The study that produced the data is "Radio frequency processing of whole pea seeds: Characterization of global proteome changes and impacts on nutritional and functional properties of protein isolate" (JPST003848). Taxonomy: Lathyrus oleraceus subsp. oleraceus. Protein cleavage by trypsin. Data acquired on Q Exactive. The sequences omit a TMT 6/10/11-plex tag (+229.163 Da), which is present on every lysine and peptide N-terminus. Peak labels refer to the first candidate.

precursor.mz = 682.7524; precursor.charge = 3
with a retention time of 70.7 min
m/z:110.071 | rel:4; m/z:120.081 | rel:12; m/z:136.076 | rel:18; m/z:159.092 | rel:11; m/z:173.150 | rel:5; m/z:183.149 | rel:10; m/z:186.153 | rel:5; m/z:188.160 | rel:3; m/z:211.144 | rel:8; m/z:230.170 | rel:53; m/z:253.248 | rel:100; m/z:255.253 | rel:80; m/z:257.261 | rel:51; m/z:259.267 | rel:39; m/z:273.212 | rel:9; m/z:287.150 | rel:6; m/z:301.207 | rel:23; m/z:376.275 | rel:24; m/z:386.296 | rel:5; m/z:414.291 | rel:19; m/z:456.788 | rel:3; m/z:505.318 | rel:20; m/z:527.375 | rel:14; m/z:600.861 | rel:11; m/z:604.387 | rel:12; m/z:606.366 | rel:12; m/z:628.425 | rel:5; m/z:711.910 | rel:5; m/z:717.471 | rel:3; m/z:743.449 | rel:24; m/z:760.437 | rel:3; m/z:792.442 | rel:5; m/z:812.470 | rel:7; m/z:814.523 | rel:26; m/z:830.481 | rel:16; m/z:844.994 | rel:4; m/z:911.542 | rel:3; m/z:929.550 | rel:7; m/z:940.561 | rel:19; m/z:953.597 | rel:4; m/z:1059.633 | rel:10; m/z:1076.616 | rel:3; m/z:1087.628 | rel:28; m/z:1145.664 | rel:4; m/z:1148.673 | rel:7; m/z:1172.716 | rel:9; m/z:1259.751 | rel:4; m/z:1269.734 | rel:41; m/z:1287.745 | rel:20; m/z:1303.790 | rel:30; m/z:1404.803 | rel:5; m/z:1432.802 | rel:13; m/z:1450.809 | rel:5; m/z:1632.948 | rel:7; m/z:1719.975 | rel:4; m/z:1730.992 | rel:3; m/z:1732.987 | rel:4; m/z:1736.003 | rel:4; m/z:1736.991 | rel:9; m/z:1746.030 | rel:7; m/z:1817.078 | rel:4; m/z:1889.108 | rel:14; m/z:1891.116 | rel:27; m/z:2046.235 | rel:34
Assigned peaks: imm F (120.081) | cleaved tag (230.170) | a1 (273.212) | b1 (301.207) | y1 (376.275) | a2 (386.296) | b2 (414.291) | y2 (505.318) | b3 (527.375) | y3 (604.387) | b4 (628.425) | y4 (717.471) | b5 (743.449) | y11^2+ (760.437) | b6-18 (812.470) | y5 (814.523) | b6 (830.481) | b7-18 (911.542) | b7 (929.550) | y6-17 (953.597) | b8 (1076.616) | y9 (1303.790) | y12 (1632.948) | y13 (1746.030) | parent (2046.235)
Call: ALLTDSVFRPLVEK - 99%
Precursor error: +3.1 ppm
Intensity explained: 38%
Backbone bonds with an ion: 13 of 13
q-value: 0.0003
Taxon: Pisum sativum
Order not fixed by the main ion series: none
Probably mixed in: KHSEFISYPIYLWTEK (4+), giving y3 (606.366) | y4 (792.442) | b4 (940.561) | b5 (1087.628) | b7 (1287.745) | b8 (1450.809)